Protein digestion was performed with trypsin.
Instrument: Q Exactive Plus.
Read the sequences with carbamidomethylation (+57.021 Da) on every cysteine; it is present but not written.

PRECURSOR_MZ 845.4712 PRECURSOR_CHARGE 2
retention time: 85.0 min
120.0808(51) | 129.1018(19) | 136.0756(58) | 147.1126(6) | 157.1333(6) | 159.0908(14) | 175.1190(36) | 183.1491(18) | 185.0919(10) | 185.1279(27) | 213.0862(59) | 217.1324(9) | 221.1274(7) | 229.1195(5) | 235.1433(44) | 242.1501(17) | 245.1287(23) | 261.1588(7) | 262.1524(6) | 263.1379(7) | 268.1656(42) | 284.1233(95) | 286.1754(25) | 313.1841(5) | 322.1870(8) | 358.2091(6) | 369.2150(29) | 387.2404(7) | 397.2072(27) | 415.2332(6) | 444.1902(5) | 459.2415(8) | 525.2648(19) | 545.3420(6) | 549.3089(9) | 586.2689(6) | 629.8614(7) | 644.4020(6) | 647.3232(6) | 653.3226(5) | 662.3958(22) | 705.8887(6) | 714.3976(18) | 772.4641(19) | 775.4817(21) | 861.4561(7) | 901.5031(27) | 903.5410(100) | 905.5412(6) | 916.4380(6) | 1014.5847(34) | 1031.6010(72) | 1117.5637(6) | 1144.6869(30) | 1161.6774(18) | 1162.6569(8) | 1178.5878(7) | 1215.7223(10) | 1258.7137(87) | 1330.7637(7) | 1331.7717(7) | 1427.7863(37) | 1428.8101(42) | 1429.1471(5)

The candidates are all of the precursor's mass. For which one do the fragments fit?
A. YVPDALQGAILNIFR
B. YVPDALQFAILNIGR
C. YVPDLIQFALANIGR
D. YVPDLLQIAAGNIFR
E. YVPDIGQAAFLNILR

Answer: A
The b and y ions that match come to 13 for A, 9 for B, 6 for C, 8 for D and 7 for E.

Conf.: 99%
Explained peaks:
imm(F)	120.0808
imm(Y)	136.0756
internal-AL-CO	157.1333
y1	175.1190
internal-PD-CO	185.0919
internal-AL	185.1279
internal-PD	213.0862
a2	235.1433
internal-LQ	242.1501
b2-H2O	245.1287
internal-IF	261.1588
b2	263.1379
internal-PDA	284.1233
internal-ALQ	313.1841
y2	322.1870
internal-PDAL	397.2072
internal-PDALQ	525.2648
y4	549.3089
y5	662.3958
y13-NH3^2+	705.8887
y13^2+	714.3976
y6	775.4817
y8	903.5410
y9-NH3	1014.5847
y9	1031.6010
y10	1144.6869
y11	1215.7223
y12	1330.7637
y12 M+1	1331.7717
y13	1427.7863